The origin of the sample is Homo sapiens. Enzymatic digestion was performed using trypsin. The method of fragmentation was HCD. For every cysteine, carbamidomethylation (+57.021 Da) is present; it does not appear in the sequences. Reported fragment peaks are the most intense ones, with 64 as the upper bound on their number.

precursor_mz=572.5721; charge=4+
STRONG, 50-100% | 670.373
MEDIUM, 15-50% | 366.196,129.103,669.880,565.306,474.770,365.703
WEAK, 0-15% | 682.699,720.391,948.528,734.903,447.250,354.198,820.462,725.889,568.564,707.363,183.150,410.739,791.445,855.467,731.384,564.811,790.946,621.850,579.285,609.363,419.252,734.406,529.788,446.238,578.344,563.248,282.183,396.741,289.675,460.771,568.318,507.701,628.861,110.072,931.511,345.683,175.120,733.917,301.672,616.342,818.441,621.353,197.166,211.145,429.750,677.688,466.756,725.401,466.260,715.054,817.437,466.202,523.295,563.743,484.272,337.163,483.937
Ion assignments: {"110.072": "imm. H", "175.120": "y1", "183.150": "int. PL-CO", "211.145": "int. PL", "282.183": "int. PLA", "289.675": "b6++", "301.672": "y5++", "337.163": "int. AAGH", "345.683": "b7-NH3++", "354.198": "b7++", "366.196": "y6++", "410.739": "b8++", "446.238": "y4", "447.250": "y12+++", "466.260": "b9-NH3++", "474.770": "b9++", "523.295": "b10++", "529.788": "y9++", "565.306": "y10++", "568.318": "prec-NH3++++", "568.564": "prec-NH3++++ 13C", "578.344": "b6", "609.363": "int. PLAIVD", "616.342": "y16+++", "621.850": "y11++", "670.373": "y12++", "682.699": "y19+++", "720.391": "y20+++", "725.401": "y13-H2O++", "725.889": "y13-NH3++", "731.384": "y6", "734.406": "y13++", "734.903": "y13++ 13C", "790.946": "y14++", "791.445": "y14++ 13C", "820.462": "b8", "855.467": "y15++", "931.511": "b9-NH3", "948.528": "b9"}
Best match: KLAAGHELQPLAIVDQ[+0.9840]RPSSR
Confidence: 99%
Modified residues: deamidation on Q16 | Molecular formula: C99H167N31O31 | Calculated monoisotopic mass: 2286.2444 Da | Precursor mass error: +6.5 ppm | Cleavages seen: 14 of 20 | From protein: Gap junction alpha-1 protein (GJA1, P17302) | Position in protein: 346-366 | Observed mass: 2286.259 Da